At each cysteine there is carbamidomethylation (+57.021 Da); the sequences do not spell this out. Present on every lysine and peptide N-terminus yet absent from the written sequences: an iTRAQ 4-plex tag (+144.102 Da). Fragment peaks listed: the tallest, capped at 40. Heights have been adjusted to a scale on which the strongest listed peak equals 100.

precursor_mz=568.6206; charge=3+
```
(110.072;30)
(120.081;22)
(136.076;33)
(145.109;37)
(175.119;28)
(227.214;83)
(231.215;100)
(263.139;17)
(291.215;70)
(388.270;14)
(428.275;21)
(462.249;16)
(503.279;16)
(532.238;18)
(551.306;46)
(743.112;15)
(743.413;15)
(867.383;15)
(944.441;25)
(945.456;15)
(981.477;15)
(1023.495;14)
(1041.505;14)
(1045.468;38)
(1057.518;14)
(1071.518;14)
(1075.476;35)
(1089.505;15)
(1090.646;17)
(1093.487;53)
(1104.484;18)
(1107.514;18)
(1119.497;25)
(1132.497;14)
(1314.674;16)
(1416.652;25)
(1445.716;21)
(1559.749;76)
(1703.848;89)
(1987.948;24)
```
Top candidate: NMGSLIAMYEHK + a sodium ion in place of a proton (+21.982 Da) (site open) (90%)
Protein: Glucose-6-phosphate isomerase 1 (pgi1, Q5F8P8)
Residues: 479-490
Protein's organism: Neisseria gonorrhoeae
Fragment matches:
```
(110.072;30) immonium H
(120.081;22) n/a
(136.076;33) immonium Y
(145.109;37) whole tag
(175.119;28) n/a
(227.214;83) n/a
(231.215;100) n/a
(263.139;17) n/a
(291.215;70) y1
(388.270;14) n/a
(428.275;21) y2
(462.249;16) n/a
(503.279;16) n/a
(532.238;18) n/a
(551.306;46) n/a
(743.112;15) n/a
(743.413;15) n/a
(867.383;15) n/a
(944.441;25) y6
(945.456;15) b8-NH3
(981.477;15) n/a
(1023.495;14) n/a
(1041.505;14) n/a
(1045.468;38) n/a
(1057.518;14) y7
(1071.518;14) n/a
(1075.476;35) n/a
(1089.505;15) n/a
(1090.646;17) n/a
(1093.487;53) n/a
(1104.484;18) n/a
(1107.514;18) n/a
(1119.497;25) n/a
(1132.497;14) n/a
(1314.674;16) y10
(1416.652;25) n/a
(1445.716;21) y11
(1559.749;76) n/a
(1703.848;89) prec
(1987.948;24) n/a
```

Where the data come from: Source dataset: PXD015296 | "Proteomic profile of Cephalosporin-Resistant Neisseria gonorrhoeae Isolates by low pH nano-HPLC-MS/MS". The specimen is from Neisseria gonorrhoeae. The sample: material: cells; medium: GC agar; time: 20 h growth; extract: whole-cell lysate, tryptic peptides; itraq channels: reference strain ATCC 49226 (114) and three cephalosporin-resistant clinical isolates (115, 116, 117). Enzyme: trypsin. The mass spectrometer was Q Exactive.